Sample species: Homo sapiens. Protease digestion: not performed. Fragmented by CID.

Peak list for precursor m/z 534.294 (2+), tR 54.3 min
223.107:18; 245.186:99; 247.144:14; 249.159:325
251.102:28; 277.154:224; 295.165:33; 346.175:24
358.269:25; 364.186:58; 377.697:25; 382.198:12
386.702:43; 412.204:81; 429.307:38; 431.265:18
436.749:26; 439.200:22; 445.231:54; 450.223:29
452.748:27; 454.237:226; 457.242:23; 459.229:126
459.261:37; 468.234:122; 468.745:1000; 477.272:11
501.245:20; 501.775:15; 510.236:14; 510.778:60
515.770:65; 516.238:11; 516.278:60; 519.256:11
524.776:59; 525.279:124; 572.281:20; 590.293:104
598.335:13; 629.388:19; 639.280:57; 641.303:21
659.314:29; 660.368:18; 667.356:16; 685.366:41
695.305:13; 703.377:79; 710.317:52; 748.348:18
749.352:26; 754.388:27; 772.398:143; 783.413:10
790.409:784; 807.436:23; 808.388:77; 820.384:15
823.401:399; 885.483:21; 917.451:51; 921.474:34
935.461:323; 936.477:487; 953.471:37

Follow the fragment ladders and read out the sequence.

Charge 2+ and m/z 534.294 put the neutral mass of the precursor at 1066.573 Da.

With water plus a proton (19.018) as the starting point, the y ladder from the C-terminus reads:
y2 245.186: +226.168 = a mass that would fit L/I + L/I
y3 358.269: +113.083 = L/I
y4 429.307: +71.038 = A
y6 629.388: +200.081 = a gap that fits A + E, or C + P (order open)
MH+ exceeds the last y ion by 438.19, corresponding to residues left unassigned

b-ion series, N-terminus onward, starting at 1.007 (a proton):
b ion 439.200: +438.193 = residues left unassigned
b ion 510.236: +71.036 = A
b ion 639.280: +129.044 = E
b ion 710.317: +71.037 = A
b ion 823.401: +113.084 = L/I
b ion 936.477: +113.076 = L/I
Difference between MH+ less water and the last b ion: 113.09 = L/I

What the steps support is [gap 438.193]AEALLL; they leave the rest open. Leu and Ile weigh the same, so both are written L.

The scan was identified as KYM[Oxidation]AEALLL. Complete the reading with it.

KYM[Oxidation] weighs 438.194, for the gap of 438.193.
The peptide's calculated mass is 1066.573 Da.

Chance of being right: 99%
Peak labels:
- 245.186: y2
- 358.269: y3
- 412.204: b7^2
- 429.307: y4
- 439.200: b3
- 468.745: b8^2
- 510.236: b4
- 629.388: y6
- 639.280: b5
- 710.317: b6
- 823.401: b7
- 921.474: y8-H2O
- 936.477: b8
Another precursor seems to contribute: LYSLAHSYL, 2+, precursor 533.78. Ions: b2 277.154, y2 295.165, b3 364.186, y3 382.198, b4 477.272, y4 519.256, y5 590.293, b6 685.366, y6 703.377, b7 772.398, y7 790.409, b8 935.461, y8 953.471